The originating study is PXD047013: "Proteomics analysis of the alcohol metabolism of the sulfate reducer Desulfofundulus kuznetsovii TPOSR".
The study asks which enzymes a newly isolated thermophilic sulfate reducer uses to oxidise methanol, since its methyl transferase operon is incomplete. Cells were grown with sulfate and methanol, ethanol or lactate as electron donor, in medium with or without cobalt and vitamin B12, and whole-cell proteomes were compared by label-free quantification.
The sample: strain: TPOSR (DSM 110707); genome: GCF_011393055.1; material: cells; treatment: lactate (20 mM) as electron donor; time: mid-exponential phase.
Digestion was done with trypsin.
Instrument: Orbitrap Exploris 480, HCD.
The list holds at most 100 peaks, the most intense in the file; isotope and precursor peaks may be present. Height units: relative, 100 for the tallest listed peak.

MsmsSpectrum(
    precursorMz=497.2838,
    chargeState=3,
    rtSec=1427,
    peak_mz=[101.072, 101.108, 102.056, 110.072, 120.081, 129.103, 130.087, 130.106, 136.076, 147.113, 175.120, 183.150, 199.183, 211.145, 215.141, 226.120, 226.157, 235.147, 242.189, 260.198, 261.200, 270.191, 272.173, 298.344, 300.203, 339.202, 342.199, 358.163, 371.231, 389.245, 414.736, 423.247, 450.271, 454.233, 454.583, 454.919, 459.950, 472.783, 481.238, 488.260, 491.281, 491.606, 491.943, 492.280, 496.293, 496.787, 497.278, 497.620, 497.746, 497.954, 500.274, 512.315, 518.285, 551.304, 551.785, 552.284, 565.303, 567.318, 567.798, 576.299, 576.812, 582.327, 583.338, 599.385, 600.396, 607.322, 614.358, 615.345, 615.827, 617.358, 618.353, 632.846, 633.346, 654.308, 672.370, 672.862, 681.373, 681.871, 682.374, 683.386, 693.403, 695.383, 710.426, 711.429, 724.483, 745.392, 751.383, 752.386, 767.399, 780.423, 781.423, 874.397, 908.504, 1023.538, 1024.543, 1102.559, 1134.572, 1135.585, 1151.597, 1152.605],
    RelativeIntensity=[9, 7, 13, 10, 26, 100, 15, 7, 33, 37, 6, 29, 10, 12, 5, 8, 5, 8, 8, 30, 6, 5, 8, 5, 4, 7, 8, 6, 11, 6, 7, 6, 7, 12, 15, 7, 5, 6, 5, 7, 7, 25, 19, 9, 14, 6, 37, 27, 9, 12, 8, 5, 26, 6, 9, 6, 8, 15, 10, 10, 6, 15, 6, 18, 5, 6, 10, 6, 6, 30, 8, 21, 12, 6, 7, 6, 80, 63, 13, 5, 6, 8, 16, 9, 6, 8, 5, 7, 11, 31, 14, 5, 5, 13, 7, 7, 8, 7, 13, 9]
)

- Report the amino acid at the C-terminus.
  Lysine, K.

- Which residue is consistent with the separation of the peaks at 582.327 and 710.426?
  That is a gap of 128.099, so it matches lysine (K) (residue mass 128.095).

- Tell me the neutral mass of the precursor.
  In daltons, 1488.830, from (m/z − 1.00728) × 3.

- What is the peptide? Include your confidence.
  KPIQDKYVEELK (confidence 99%)

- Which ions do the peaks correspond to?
  y1+ +K 147.113, y2+ +L 260.198, y3+ +E 389.245, y4+ +E 518.285, y5+ +V 617.358, y6+ +Y 780.423, y7+ +K 908.504, y8+ +D 1023.538, y9+ +Q 1151.597, y9++ 576.299, y10++ +I 632.846, y11++ +P 681.373, y11+++ 454.583, b2+ +KP 226.157, b5+ +IQD 582.327, b6+ +K 710.426, b9++ +YVE 551.304, b10++ +E 615.827, b11++ +L 672.370, y1-H2O+ 129.103, y1-NH3+ 130.087, y2-H2O+ 242.189, y3-H2O+ 371.231, y4-H2O+ 500.274, y9-NH3+ 1134.572, y9-NH3++ 567.798, y11-NH3++ 672.862, b4-NH3+ 450.271, b5-NH3+ 565.303, b6-NH3+ 693.403, b10-NH3++ 607.322, a1+ 101.108, p-H2O+++ 491.281, p-NH3+++ 491.606, int(PI-CO) 183.150, int(PI) 211.145, int(PIQ) 339.202, int(VEE) 358.163, int(PIQD) 454.233, int(PIQDKY) 745.392, immonium Q 101.072, immonium E 102.056, immonium Y 136.076, y1-H2O+ 13C 130.106, y2+ 13C 261.200, y11+++ 13C 454.919, p-NH3+++ 13C 491.943, p-NH3+++ 13C2 492.280, y10++ 13C 633.346, y11++ 13C 681.871, y11++ 13C2 682.374, b6+ 13C 711.429, y6+ 13C 781.423, y8+ 13C 1024.543, y9+ 13C 1152.605